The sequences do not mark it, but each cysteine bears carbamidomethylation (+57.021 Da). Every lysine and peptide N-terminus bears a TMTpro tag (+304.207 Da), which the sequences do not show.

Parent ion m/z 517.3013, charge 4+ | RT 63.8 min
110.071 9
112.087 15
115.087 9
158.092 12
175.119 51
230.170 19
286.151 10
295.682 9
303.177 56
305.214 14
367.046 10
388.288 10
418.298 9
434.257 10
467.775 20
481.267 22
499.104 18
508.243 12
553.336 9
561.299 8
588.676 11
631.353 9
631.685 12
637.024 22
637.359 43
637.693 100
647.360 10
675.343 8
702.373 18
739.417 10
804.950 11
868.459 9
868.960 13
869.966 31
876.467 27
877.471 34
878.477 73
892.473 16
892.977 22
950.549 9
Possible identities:
* ERELELQKEQR (99%)
Mods: only the fixed ones; Formula: C76[13C]14H154N22[15N]4O28; Calculated mass: 2065.1777 Da; Mass error: -0.8 ppm; Bonds covered: 5 of 10; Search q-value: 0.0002; Organism: Homo sapiens; Observed mass: 2065.176 Da; Residues whose order the peaks leave open: E3-E5, L6-E9
Peaks accounted for:
110.071 9 unassigned
112.087 15 Imm-R-NH3
115.087 9 unassigned
158.092 12 y1-NH3
175.119 51 y1
230.170 19 unassigned
286.151 10 y2-NH3
295.682 9 b2^2
303.177 56 y2
305.214 14 intact tag
367.046 10 unassigned
388.288 10 unassigned
418.298 9 unassigned
434.257 10 b1
467.775 20 unassigned
481.267 22 b5^2
499.104 18 unassigned
508.243 12 unassigned
553.336 9 y6^2
561.299 8 unassigned
588.676 11 b9^3
631.353 9 unassigned
631.685 12 unassigned
637.024 22 unassigned
637.359 43 unassigned
637.693 100 unassigned
647.360 10 unassigned
675.343 8 unassigned
702.373 18 b3-NH3
739.417 10 unassigned
804.950 11 unassigned
868.459 9 unassigned
868.960 13 unassigned
869.966 31 unassigned
876.467 27 unassigned
877.471 34 unassigned
878.477 73 unassigned
892.473 16 unassigned
892.977 22 unassigned
950.549 9 unassigned

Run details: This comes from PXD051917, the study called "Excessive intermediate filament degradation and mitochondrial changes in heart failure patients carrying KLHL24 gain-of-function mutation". The biological material was derived from Homo sapiens. Cleaved with trypsin. The instrument in this experiment was Orbitrap Exploris 480; ions were fragmented by HCD.